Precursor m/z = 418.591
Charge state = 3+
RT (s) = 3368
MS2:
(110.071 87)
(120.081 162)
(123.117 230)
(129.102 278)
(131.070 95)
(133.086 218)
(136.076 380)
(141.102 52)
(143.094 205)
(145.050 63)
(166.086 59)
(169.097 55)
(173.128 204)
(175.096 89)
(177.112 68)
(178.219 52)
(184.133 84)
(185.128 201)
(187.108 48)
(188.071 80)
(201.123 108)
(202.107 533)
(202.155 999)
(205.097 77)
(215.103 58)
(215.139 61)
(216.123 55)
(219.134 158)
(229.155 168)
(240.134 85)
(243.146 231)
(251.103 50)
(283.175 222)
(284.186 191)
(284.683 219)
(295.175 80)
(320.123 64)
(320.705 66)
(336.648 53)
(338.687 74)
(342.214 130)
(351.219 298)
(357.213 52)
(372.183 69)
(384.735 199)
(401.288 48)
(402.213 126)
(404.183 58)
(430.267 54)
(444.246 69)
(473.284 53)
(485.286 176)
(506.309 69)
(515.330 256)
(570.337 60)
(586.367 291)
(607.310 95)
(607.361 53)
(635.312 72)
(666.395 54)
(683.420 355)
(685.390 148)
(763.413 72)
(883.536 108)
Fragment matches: y3 = 401.29 | y4 = 515.33 | y5 = 586.37 | y6 = 683.42 | y6++ = 342.21 | y8 = 883.54 | y6-NH3 = 666.40 | b3-H2O++ = 177.11 | a2 = 215.14
Peptide call: IEKTVPANIRL (90%)
PTMs: none; Molecular formula: C56H100N16O16; Theoretical neutral mass: 1252.7503 Da; Share of listed intensity explained: 15%; Bond coverage: 5 of 10; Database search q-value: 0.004; Protein match: Glycine dehydrogenase (decarboxylating), mitochondrial (GLDC, P23378); Protein positions: 91-101; Observed mass: 1252.751 Da; Residues the ladder does not order: I1-K3, T4-V5, I9-L11

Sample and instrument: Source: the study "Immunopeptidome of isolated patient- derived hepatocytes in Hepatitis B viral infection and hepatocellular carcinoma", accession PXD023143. Biological source: Homo sapiens. Conditions of this sample: extract: HLA-I bound peptides (immunoprecipitation). The analysis was done without digesting the sample with a protease. The instrument in this experiment was Orbitrap Fusion Lumos; ions were fragmented by HCD.